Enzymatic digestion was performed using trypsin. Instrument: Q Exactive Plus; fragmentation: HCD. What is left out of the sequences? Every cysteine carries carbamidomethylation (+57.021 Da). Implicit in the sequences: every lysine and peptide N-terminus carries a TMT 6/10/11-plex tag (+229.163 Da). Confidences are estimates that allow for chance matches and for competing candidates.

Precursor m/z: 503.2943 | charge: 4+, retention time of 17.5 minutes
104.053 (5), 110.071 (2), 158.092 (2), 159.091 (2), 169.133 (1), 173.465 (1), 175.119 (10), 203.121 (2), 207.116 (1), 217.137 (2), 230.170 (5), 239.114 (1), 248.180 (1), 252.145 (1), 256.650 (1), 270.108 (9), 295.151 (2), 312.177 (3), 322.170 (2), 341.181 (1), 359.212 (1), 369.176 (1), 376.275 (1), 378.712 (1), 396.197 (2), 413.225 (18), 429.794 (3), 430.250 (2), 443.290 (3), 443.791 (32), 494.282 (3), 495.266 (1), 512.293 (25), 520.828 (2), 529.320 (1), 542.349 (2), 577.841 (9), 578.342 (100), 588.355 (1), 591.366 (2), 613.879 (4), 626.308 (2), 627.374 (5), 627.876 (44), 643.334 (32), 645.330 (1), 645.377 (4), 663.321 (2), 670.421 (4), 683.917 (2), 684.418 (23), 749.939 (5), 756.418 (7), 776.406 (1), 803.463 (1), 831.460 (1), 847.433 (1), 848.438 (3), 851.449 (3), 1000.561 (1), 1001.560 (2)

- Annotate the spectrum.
  578.342 -> b(7)(2+), 627.876 -> b(8)(2+), 643.334 -> y(5), 443.791 -> b(4)(2+), 512.293 -> y(4), 684.418 -> b(9)(2+), 413.225 -> y(3), 175.119 -> y(1), 270.108 -> internal PGD, 756.418 -> y(6), 749.939 -> b(10)(2+), 230.170 -> tag ion, 104.053 -> immonium M, 312.177 -> y(2), 494.282 -> y(4)-18, 430.250 -> b(2), 322.170 -> y(5)(2+), 110.071 -> immonium H, 295.151 -> y(2)-17, 520.828 -> b(6)(2+), 396.197 -> y(3)-17, 626.308 -> y(5)-17, 158.092 -> y(1)-17, 529.320 -> b(3), 359.212 -> b(1), 495.266 -> y(4)-17, 256.650 -> y(4)(2+), 239.114 -> internal TH, 378.712 -> y(6)(2+), 207.116 -> y(3)(2+), 369.176 -> internal PGDV

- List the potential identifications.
  EAVKPGDVLMVTHR [firm, 99%]

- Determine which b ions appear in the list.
  b1, b2, b3, b4, b6, b7, b8, b9 and b10.